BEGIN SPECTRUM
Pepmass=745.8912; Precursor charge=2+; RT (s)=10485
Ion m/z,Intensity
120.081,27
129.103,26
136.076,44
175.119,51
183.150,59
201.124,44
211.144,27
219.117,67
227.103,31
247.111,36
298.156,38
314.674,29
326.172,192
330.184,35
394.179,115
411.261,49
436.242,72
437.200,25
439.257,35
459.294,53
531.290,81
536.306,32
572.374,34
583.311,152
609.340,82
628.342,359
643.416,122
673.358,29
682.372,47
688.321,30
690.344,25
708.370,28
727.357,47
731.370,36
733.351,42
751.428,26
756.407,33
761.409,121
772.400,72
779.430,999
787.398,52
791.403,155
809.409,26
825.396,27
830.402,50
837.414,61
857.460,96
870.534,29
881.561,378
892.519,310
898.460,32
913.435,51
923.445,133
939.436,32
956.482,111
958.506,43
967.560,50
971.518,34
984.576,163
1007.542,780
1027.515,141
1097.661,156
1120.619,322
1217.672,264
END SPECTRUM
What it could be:
- SGEPLDLPVFTSTK 99%
Modifications: none; Molecular formula: C67H107N15O23; Precursor error: +1.0 ppm; Bond coverage: 8 of 13; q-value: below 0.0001; Protein: pyruvate kinase (BN1205_105190, B6KVA2); Protein positions: 337-350; Measured neutral mass: 1489.768 Da; Order taken from the database: S1-E3, T11-K14
Labelled peaks:
120.081 → immonium F
129.103 → y1-H2O
183.150 → int. PL-CO
211.144 → int. PL
227.103 → int. EP
326.172 → int. PLD
436.242 → y4
437.200 → int. FTST
439.257 → int. PLDL
536.306 → int. PLDLP
583.311 → y5
609.340 → y11^2
682.372 → y6
761.409 → y7-H2O
779.430 → y7
791.403 → b8-H2O
809.409 → b8
892.519 → y8
1007.542 → y9
1120.619 → y10
1217.672 → y11

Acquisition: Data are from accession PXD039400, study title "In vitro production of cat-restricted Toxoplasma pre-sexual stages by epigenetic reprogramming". The study's record names Homo sapiens and Toxoplasma gondii RH. Sample details: strain: RH AP2XII-1 mAID / AP2XI-2 mAID; material: infected human foreskin fibroblast cells; genotype: AP2XII-1 and AP2XI-2 conditional double knockdown (auxin-inducible degron); treatment: indole-3-acetic acid (AP2 depletion); time: 48 h; medium: DMEM with 10% fetal bovine serum. The proteins were cleaved with trypsin. Recorded on Q Exactive HF.